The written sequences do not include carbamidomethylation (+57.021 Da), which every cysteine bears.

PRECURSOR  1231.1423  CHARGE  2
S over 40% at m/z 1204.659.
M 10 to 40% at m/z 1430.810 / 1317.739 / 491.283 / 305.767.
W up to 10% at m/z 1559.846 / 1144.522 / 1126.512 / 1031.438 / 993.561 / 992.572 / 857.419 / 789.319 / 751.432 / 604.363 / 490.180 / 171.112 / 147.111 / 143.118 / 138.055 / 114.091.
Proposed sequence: GIETGSEDLEILPN[+0.9840]GLAFISSGLK
Certainty: probable
Mods: deamidation on N14; Formula: C109H177N25O39; Calculated mass: 2460.2636 Da; Share of listed intensity explained: 81%; From protein: Serum paraoxonase/arylesterase 1 (PON1, P27169); Residues: 47-70; Species: Homo sapiens; Measured neutral mass: 2460.270 Da
Peak labels:
143.118: a2
147.111: y1
171.112: b2
491.283: y5
604.363: y6
751.432: y7
789.319: b8
992.572: y10
1031.438: b10
1126.512: b11-18
1144.522: b11
1204.659: y12
1317.739: y13
1430.810: y14
1559.846: y15

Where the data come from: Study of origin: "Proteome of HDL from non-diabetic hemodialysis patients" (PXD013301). The analysed material came from Homo sapiens. The sample: material: HDL from plasma; clinical group: healthy control (potential kidney donor). The proteins had been digested by trypsin. Acquisition instrument: Q Exactive.